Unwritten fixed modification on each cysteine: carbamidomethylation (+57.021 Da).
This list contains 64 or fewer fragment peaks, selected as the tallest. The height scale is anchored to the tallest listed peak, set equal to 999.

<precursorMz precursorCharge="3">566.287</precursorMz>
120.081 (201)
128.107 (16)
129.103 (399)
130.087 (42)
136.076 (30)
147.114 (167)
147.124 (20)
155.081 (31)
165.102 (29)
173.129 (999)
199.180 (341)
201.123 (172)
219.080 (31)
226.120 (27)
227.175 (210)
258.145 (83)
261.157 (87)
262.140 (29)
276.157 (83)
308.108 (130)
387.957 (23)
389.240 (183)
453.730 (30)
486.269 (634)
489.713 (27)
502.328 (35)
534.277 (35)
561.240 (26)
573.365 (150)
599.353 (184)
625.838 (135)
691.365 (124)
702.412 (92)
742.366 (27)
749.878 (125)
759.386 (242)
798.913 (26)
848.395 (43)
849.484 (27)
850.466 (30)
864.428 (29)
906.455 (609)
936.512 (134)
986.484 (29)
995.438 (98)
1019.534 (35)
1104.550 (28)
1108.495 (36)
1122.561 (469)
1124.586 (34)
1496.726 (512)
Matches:
1) TVDMKGESFEAILEK | 0.99
Mods: none
Species: Trichoplusia ni
Observed mass: 1695.839 Da
Ion assignments:
y1+: 147.114
y2+: 276.157
y3+: 389.240
y4+: 502.328
y5+: 573.365
y6+: 702.412
y7+: 849.484
y8+: 936.512
y10+: 1122.561
y11++: 625.838
y12++: 691.365
y13+: 1496.726
b2+: 201.123
b8+: 848.395
b9+: 995.438
y1-H2O+: 129.103
y1-NH3+: 130.087
y2-H2O+: 258.145
y10-H2O+: 1104.550
b9-NH3++: 489.713
a2+: 173.129
internal IL-CO: 199.180
internal IL: 227.175
Imm-F: 120.081

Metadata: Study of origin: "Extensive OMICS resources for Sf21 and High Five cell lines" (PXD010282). The study's record names Spodoptera frugiperda and Trichoplusia ni. Experimental condition: strain: High Five; material: cells; extract: tryptic peptides, high pH reversed-phase prefractionated; method: MaxQuant Andromeda peak list, HCD FTMS. The proteins underwent trypsin digestion. Fragments with a clear isotope pattern were recalculated as singly charged ions.